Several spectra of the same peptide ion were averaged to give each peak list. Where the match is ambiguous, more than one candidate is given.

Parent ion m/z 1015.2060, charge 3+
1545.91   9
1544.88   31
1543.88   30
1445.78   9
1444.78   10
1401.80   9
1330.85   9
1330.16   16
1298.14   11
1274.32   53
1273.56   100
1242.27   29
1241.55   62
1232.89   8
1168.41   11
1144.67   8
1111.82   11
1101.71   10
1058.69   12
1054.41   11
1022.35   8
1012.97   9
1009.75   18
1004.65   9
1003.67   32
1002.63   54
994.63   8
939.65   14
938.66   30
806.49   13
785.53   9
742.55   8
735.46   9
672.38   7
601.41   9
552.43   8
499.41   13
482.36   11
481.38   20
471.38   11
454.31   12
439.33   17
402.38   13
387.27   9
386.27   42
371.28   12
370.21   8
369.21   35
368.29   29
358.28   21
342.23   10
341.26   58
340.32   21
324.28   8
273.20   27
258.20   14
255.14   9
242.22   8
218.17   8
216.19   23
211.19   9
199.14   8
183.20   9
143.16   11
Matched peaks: 218.17 y2, 402.38 y4, 735.46 y7, 806.49 y8, 1002.63 y10, 1101.71 y11, 1401.80 y14, 1054.41 y20^2+, 1111.82 y21^2+, 1168.41 y22^2+, 1273.56 y24^2+, 1330.16 y25^2+, 216.19 b2, 273.20 b3, 386.27 b4, 499.41 b5, 199.14 b2-17, 255.14 b3-18, 369.21 b4-17, 481.38 b5-18, 358.28 a4, 471.38 a5, 368.29 b4-18 or y7^2+, 370.21 b4-17 iso1, 387.27 b4 iso1, 1003.67 y10 iso1
Best candidate: QSGIIPLLDLAQQQHGGWVPVAAM(ox)DAIAK
Conf.: 0.99
Molecular formula: C136H219N37O40S; Monoisotopic mass: 3042.5961 Da; Matched intensity: 47%; Backbone bonds with an ion: 14 of 28

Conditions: Species sampled: Zea mays. Note that fragmentation was by HCD. Fragment masses are of low resolution, good to about 0.5 m/z.